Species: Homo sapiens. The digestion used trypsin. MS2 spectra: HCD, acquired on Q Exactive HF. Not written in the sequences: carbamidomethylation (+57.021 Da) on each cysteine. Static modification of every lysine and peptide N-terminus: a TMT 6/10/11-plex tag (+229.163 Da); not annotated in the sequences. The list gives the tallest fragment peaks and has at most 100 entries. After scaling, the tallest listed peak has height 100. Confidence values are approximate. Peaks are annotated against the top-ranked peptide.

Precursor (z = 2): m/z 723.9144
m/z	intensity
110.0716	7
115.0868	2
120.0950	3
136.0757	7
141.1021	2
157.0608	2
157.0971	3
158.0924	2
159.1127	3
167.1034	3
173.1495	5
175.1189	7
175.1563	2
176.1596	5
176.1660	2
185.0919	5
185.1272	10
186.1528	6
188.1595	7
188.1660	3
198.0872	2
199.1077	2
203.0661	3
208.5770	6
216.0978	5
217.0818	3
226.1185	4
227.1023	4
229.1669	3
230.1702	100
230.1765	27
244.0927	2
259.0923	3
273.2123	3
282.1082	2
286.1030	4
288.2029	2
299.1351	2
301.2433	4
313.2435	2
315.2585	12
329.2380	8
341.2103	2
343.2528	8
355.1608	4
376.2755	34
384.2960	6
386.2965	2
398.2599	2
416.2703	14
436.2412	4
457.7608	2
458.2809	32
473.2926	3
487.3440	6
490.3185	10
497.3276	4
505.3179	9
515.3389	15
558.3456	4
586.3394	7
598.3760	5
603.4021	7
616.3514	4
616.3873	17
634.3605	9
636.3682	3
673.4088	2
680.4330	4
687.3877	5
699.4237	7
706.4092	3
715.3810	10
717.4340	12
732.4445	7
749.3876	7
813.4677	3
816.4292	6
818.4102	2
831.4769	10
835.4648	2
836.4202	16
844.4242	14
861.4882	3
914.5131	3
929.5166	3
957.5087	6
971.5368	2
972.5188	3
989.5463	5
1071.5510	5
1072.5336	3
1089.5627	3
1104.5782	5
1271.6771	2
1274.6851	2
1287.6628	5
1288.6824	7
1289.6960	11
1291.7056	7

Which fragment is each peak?
376.2755: y_1 +K; 505.3179: y_2 +E; 634.3605: y_3 +E; 989.5463: y_6 +LNQ; 1104.5782: y_7 +D; 343.2528: b_1 +L; 458.2809: b_2 +D; 813.4677: b_5 +LNQ; 1071.5510: b_7 +EE; 616.3514: y_3-H2O; 971.5368: y_6-H2O; 972.5188: y_6-NH3; 315.2585: a_1; 230.1702: tag ion

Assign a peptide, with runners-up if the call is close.
LDLNQEEK
Confidence: 90%

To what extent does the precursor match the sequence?
Compared with the calculated m/z (723.9139), the error amounts to +0.8 ppm.

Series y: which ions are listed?
y1, y2, y3, y6 and y7.